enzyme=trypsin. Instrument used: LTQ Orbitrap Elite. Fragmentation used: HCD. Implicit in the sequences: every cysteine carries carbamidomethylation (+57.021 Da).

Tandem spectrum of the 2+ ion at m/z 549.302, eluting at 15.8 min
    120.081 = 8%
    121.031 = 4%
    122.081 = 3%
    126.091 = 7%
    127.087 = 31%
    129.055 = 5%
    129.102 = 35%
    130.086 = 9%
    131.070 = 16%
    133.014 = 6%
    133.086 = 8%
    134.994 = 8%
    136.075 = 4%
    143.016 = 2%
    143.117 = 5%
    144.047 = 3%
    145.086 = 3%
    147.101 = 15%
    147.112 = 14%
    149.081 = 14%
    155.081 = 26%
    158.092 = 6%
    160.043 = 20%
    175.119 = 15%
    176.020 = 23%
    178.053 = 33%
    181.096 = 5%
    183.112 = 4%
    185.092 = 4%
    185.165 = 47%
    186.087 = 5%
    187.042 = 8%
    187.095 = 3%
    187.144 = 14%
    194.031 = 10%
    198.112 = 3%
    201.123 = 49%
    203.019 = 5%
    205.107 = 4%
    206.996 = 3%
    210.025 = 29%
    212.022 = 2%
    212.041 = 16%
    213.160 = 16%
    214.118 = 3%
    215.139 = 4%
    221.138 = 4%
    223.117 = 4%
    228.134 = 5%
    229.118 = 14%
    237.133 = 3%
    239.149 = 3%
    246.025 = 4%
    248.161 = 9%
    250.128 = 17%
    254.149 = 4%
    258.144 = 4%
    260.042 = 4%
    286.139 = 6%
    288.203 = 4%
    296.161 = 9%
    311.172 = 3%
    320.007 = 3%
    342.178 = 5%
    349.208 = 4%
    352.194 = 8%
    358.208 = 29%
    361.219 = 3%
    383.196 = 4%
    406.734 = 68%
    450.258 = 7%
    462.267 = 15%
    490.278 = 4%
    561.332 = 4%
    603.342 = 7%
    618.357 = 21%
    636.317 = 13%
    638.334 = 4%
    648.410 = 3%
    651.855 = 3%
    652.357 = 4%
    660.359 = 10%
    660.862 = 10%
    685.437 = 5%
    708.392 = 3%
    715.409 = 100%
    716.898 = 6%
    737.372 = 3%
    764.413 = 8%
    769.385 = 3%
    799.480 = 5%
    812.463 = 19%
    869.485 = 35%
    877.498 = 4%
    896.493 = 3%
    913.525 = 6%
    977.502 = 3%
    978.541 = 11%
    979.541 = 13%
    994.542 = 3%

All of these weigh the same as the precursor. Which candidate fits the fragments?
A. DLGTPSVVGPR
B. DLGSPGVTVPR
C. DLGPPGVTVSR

DLGPPGVTVSR, candidate C. b and y ion matches: 6 for A, 6 for B and 13 for C.

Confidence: 99%
Assigned peaks: 175.119 y1, 361.219 y3, 462.267 y4, 561.332 y5, 618.357 y6, 715.409 y7, 358.208 y7 2+, 812.463 y8, 406.734 y8 2+, 869.485 y9, 229.118 b2, 286.139 b3, 383.196 b4, 158.092 y1-NH3, 201.123 a2, 258.144 a3, 254.149 int(PGV)